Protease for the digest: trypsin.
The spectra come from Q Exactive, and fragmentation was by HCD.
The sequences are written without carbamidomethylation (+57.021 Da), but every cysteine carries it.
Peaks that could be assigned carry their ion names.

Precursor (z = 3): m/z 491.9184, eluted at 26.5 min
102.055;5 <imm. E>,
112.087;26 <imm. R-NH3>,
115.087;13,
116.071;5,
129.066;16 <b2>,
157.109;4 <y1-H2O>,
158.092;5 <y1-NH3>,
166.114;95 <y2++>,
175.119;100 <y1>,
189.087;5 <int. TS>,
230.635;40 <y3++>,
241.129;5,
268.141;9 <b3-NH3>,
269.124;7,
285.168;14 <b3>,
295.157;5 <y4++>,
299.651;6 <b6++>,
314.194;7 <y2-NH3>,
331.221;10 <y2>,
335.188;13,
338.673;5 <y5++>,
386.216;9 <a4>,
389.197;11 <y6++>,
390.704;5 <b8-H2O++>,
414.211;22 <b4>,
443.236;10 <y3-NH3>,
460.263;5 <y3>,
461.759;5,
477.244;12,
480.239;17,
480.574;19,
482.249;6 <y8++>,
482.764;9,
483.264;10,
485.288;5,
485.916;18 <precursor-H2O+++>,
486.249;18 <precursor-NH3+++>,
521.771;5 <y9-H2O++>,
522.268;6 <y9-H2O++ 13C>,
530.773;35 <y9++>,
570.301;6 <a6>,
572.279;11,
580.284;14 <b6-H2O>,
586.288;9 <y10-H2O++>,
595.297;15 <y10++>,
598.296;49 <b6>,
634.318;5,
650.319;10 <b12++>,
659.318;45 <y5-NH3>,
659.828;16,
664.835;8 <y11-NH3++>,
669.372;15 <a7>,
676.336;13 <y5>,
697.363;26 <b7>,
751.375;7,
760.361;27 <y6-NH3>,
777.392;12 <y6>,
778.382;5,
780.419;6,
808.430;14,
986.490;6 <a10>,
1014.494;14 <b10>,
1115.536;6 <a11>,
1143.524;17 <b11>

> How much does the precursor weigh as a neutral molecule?
Take the m/z, subtract 1.00728, multiply what remains by 3, and you get 1472.733 Da.

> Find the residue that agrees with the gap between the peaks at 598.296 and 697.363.
The residue matching the gap of 99.067 is valine (V), residue mass 99.068.

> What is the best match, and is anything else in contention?
GAREPSVTSEERR
Confidence: very high

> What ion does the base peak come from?
Ion y1 is the peak at m/z 175.119: the last residue (R), charge 1+.

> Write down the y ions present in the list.
y1, y2, y3, y4, y5, y6, y8, y9 and y10.

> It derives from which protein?
Fungal lipase-type domain-containing protein (LtaPh_3521900, A0A640KYU5, Leishmania tarentolae), residues 526 to 538.